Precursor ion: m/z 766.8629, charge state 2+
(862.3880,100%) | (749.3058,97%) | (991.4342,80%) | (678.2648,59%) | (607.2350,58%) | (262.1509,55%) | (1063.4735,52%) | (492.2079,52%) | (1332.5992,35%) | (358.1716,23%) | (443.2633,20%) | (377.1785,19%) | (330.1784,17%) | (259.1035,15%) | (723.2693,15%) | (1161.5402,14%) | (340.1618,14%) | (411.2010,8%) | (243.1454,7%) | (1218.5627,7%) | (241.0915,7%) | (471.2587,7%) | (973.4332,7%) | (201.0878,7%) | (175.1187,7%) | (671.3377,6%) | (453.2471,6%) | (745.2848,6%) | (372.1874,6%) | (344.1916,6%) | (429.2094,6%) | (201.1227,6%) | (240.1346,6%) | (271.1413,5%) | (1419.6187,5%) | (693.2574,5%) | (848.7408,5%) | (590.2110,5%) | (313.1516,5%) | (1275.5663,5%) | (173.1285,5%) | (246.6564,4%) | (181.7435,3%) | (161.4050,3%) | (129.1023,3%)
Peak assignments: y1 175.1187, y2 262.1509, y3 377.1785, y4 492.2079, y5 607.2350, y6 678.2648, y7 749.3058, y8 862.3880, y9 991.4342, y11 1161.5402, y12 1218.5627, y13 1275.5663, y14 1332.5992, y15 1419.6187, b2 201.1227, b5 372.1874, b6 471.2587, b8 671.3377, y5-NH3 590.2110, y9-H2O 973.4332, b3-H2O 240.1346, b6-H2O 453.2471, a2 173.1285, a5 344.1916, a6 443.2633, AE internal 201.0878, SGGG internal 259.1035, GGGV internal 271.1413
Candidates, best first: {"LSGGGVAELAAN[+0.9840]DDSR": "99%"}
Modified residues: deamidation on N12 | Cleavages seen: 15 of 15 | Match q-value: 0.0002 | Precursor neutral mass: 1531.711 Da | Order taken from the database: none

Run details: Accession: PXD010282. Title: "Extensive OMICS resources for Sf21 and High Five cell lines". Organisms in this study: Spodoptera frugiperda and Trichoplusia ni. The protease here was trypsin. Fragments with a clear isotope pattern were recalculated as singly charged ions.